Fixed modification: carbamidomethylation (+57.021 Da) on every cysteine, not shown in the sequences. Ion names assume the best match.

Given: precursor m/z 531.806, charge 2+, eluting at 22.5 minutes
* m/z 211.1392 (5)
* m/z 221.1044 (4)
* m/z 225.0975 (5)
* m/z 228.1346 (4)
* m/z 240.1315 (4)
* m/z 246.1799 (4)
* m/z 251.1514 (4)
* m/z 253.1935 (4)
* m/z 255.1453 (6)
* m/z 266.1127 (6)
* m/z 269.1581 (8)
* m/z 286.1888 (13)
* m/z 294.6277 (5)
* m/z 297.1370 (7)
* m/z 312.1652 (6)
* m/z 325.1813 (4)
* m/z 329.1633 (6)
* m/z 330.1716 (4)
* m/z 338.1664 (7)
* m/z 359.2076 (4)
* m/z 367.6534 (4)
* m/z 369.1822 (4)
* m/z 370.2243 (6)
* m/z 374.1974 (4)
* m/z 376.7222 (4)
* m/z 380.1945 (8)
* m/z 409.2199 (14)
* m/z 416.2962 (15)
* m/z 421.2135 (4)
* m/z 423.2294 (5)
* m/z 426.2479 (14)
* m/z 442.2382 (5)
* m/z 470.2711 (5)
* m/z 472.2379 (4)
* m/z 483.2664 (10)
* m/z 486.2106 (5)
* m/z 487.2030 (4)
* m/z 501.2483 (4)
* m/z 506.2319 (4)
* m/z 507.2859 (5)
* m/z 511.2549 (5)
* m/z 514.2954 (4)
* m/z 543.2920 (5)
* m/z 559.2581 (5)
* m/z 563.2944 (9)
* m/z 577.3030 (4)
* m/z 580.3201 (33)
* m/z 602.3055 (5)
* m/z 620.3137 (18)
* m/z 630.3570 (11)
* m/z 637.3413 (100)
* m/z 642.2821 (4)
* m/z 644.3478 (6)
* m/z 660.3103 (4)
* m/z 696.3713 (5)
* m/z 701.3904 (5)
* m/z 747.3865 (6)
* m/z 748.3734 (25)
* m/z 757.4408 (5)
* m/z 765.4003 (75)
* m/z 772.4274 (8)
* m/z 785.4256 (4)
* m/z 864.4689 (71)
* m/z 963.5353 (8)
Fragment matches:
- 426.2479: y4
- 483.2664: y5
- 580.3201: y6
- 637.3413: y7
- 765.4003: y8
- 864.4689: y9
- 963.5353: y10
- 255.1453: y2-17
- 312.1652: y3-17
- 409.2199: y4-17
- 563.2944: y6-17
- 620.3137: y7-17
- 748.3734: y8-17
- 228.1346: internal VQ
Possible identities:
* VVVQGPGPGPR	99%
Cleavages seen: 7 of 10; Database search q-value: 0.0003; Stretches of unproven order: P8-R11

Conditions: Taxonomy: Arabidopsis thaliana. Conditions of this sample: extract: IgG bead affinity purification, in-gel tryptic digest. The digest was prepared with trypsin. The spectra were recorded on maXis.